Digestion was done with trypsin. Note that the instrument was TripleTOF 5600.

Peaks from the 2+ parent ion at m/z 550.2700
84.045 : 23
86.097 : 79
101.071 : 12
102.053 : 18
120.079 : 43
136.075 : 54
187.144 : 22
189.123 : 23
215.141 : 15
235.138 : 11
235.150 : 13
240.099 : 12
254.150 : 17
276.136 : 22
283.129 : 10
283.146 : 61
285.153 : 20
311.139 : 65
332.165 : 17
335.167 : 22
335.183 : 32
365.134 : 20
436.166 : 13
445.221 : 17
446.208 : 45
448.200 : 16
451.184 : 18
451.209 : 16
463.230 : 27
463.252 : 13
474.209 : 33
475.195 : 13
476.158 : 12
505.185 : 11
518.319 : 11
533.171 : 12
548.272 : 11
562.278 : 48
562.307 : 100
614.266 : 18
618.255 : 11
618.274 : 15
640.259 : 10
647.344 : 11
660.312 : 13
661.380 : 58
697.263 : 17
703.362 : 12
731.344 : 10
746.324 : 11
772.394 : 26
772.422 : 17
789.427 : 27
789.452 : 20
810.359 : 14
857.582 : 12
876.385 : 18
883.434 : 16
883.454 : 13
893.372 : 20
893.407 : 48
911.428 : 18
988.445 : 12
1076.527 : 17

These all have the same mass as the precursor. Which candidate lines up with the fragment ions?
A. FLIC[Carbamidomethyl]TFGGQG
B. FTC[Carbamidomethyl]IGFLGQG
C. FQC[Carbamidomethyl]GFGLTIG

C.

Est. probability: 0.99
Marked peaks: imm. Q-NH3 (84.045) | imm. L/I (86.097) | imm. Q (101.071) | imm. F (120.079) | y2 (189.123) | b2 (276.136) | b3 (436.166) | b4-NH3 (476.158) | b5 (640.259) | b6 (697.263) | b7 (810.359) | b8-H2O (893.407)